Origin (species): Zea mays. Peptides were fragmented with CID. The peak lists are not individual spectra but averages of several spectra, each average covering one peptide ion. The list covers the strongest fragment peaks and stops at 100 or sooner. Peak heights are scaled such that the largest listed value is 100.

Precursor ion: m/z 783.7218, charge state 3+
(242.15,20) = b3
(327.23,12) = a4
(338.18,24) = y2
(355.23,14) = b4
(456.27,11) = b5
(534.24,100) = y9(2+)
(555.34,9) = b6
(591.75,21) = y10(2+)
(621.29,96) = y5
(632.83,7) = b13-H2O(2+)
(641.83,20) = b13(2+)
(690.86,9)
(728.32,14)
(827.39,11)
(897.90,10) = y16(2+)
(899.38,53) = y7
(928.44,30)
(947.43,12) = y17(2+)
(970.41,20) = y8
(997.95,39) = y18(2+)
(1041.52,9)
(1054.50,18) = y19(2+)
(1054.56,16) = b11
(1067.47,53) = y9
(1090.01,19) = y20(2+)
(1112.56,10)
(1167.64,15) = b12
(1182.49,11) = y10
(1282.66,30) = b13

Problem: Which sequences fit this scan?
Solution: GLAITVFHSGALDPADYPADYR
P(correct): 99%

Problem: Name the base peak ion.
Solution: m/z 534.24 is identified as y9(2+), representing the last 9 residues (PADYPADYR), charge 2+.